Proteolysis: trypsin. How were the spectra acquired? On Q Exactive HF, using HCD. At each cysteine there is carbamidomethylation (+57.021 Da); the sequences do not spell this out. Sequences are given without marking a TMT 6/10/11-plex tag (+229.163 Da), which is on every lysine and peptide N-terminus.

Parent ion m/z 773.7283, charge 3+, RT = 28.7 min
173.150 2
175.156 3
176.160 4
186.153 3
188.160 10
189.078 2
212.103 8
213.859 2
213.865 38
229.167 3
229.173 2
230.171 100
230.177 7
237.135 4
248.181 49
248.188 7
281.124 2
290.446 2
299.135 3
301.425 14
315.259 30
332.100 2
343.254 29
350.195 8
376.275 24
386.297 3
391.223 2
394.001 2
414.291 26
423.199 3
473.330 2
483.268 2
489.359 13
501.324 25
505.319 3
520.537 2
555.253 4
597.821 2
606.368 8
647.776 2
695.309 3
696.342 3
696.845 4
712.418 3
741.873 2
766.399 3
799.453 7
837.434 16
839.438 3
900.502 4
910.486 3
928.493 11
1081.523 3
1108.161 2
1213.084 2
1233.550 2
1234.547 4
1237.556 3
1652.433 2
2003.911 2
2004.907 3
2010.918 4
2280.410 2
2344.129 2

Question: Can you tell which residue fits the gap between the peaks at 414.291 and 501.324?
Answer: The peaks are 87.033 apart, matching serine (S) with residue mass 87.032.

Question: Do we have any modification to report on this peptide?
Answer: Modifications to report: none.

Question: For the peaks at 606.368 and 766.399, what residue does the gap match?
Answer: Here the gap is 160.031, a match for cysteine (C) with carbamidomethylation with its residue mass of 160.031.

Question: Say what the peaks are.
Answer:
- 230.171: whole tag
- 281.124: int. SPN-H2O
- 299.135: int. SPN
- 315.259: a1
- 343.254: b1
- 376.275: y1
- 386.297: a2
- 414.291: b2
- 473.330: a3
- 501.324: b3
- 505.319: y2
- 555.253: int. PRGED
- 606.368: y3
- 696.342: y10++
- 696.845: y10++ isotope
- 712.418: b5
- 741.873: b12++
- 766.399: y4
- 799.453: b6
- 837.434: y5
- 900.502: a7
- 910.486: b7-H2O
- 928.493: b7

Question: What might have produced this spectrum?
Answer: LASPNSEPRGEDACTEK [99%]

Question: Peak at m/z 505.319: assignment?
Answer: Identity of m/z 505.319: y2 - the last 2 residues (EK), charge 1+.

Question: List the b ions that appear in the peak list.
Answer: b1, b2, b3, b5, b6, b7 and b12.

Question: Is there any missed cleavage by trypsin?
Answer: Yes; the enzyme missed 1, after R9.

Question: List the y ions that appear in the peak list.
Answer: y1, y2, y3, y4, y5 and y10.